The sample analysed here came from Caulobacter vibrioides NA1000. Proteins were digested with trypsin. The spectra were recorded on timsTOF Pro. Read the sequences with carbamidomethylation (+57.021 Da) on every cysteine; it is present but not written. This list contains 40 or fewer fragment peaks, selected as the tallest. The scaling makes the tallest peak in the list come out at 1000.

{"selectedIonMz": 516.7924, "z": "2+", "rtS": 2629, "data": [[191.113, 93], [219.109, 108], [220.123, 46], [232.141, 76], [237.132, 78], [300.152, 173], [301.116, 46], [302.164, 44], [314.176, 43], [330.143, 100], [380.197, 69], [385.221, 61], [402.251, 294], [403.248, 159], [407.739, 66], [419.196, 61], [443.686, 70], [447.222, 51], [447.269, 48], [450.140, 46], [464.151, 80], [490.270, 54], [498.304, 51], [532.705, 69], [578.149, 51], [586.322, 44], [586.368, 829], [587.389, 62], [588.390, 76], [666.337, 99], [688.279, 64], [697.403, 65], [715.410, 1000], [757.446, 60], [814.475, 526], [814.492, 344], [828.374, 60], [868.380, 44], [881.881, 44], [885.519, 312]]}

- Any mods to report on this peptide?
  Nope.

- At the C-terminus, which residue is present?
  Arginine (R).

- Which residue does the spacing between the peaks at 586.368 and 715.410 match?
  Gap 129.042: glutamate (E), residue mass 129.043.

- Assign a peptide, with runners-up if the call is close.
  FAVEAIGLGR (confidence 0.99)

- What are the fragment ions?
  232.141 -> y2 +GR, 402.251 -> y4 +GL, 586.368 -> y6 +AI, 715.410 -> y7 +E, 814.475 -> y8 +V, 407.739 -> y8++, 885.519 -> y9 +A, 219.109 -> b2 +FA, 447.222 -> b4 +VE, 385.221 -> y4-NH3, 498.304 -> y5-NH3, 697.403 -> y7-H2O

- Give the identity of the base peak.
  The peak at m/z 715.410 is assigned to y7, which represents the last 7 residues (EAIGLGR), charge 1+.

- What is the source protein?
  Acyl-CoA dehydrogenase (CCNA_02413, A0A0H3CC12), residues 249 to 258.

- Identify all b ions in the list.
  b2 and b4.